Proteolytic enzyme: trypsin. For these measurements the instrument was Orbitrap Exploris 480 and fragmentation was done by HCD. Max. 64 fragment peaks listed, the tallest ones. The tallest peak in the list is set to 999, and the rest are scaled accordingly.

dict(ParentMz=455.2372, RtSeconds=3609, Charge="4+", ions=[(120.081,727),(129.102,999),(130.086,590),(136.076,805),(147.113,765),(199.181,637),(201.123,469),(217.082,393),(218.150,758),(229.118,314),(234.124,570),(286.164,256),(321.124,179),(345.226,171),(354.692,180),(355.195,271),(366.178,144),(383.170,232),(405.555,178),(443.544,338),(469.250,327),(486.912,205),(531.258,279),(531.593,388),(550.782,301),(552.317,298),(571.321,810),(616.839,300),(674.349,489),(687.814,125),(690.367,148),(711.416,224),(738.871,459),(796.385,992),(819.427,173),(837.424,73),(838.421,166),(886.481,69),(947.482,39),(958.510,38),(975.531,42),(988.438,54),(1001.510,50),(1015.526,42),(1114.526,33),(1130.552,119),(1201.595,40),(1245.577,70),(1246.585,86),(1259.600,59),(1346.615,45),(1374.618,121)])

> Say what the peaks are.
147.11 is y1, 218.15 is y2, 819.43 is y7, 975.53 is y8, 552.32 is y9^2+, 616.84 is y10^2+, 674.35 is y11^2+, 738.87 is y12^2+, 796.39 is y13^2+, 531.26 is y13^3+, 129.10 is y1-H2O, 130.09 is y1-NH3, 201.12 is y2-NH3, 199.18 is a2, 229.12 is internal LD, 120.08 is immonium F, 531.59 is y13^3+ M+1

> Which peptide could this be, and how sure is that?
LLDEDEKRPFVEEAK
Match confidence: confident